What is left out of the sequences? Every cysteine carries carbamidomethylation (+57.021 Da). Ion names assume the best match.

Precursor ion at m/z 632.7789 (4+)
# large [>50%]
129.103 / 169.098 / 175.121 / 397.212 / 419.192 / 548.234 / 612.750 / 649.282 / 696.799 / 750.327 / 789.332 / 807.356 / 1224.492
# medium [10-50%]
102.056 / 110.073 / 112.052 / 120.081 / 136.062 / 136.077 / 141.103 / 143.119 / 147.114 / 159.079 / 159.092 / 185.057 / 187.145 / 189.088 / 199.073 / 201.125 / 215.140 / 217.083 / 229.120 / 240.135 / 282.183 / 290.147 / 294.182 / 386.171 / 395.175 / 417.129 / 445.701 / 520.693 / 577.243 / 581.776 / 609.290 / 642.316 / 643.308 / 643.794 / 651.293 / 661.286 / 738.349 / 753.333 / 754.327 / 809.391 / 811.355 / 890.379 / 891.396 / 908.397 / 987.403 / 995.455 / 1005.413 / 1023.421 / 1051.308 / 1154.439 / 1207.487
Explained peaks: {"y1 +R": 175.121, "y2 +D": 290.147, "y3 +E": 419.192, "y4 +E": 548.234, "y5 +T": 649.282, "y6 +T": 750.327, "y7 +G": 807.356, "y8 +T": 908.397, "y9 +D": 1023.421, "b4": 417.129, "b9²⁺": 520.693, "b10²⁺ +L": 577.243, "b11 +A": 1224.492, "b11²⁺": 612.750, "b12²⁺ +P": 661.286, "b13²⁺ +A": 696.799, "b14²⁺ +L": 753.333, "y7-H2O": 789.332, "y7-H2O²⁺": 395.175, "y8-H2O": 890.379, "y8-H2O²⁺": 445.701, "y9-H2O": 1005.413, "y12-H2O²⁺": 643.794, "b11-NH3": 1207.487, "int AP-CO": 141.103, "int TG": 159.079, "int AP": 169.098, "int DT-CO": 189.088, "int DT-H2O": 199.073, "int DL-CO": 201.125, "int DT": 217.083, "int DL": 229.120, "int APA": 240.135, "int LAP": 282.183, "int DLAP": 397.212, "immonium E": 102.056, "immonium H": 110.073, "immonium F": 120.081}
Suggested sequence: DN(deam)GEFSHHDLAPALDTGTTEEDR
Est. probability: 99%
Lower-ranked matches: none
Modified residues: deamidation on N2; Molecular formula: C104H154N30O44; Precursor mass error: +5.1 ppm; Intensity explained: 73%; Cleavages seen: 15 of 22; Protein: Nuclear pore complex protein Nup107 (NUP107, P57740); Residues: 647-669; Organism: Homo sapiens; Order taken from the database: D1-E4, F5-D9

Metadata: Species of origin: Homo sapiens. Conditions of this sample: strain: HMEC; material: cell line. Proteolysis: trypsin. Tandem mass spectra were obtained by HCD.